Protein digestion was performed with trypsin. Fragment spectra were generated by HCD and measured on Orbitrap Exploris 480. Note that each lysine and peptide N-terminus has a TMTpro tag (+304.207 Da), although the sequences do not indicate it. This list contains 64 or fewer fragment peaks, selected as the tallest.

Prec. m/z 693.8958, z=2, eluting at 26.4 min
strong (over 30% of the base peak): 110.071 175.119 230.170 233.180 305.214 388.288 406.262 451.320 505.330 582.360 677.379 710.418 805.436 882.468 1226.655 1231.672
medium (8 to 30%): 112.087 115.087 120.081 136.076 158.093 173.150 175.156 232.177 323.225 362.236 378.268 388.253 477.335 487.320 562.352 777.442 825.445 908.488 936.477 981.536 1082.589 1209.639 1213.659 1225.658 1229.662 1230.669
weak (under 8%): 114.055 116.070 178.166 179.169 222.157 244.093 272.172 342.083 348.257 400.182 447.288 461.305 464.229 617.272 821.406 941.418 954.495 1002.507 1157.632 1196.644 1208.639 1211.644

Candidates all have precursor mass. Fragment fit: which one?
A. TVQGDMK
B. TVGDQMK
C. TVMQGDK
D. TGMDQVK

B, that is, TVGDQMK. Matched b and y ions: 8 for A, 12 for B, 6 for C and 4 for D.

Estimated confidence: 0.99
Peak assignments: 451.320 (y(1)) | 582.360 (y(2)) | 710.418 (y(3)) | 825.445 (y(4)) | 882.468 (y(5)) | 981.536 (y(6)) | 406.262 (b(1)) | 505.330 (b(2)) | 562.352 (b(3)) | 677.379 (b(4)) | 805.436 (b(5)) | 936.477 (b(6)) | 487.320 (b(2)-H2O) | 378.268 (a(1)) | 477.335 (a(2)) | 777.442 (a(5)) | 908.488 (a(6)) | 244.093 (internal DQ) | 400.182 (internal VGDQ) | 305.214 (tag ion)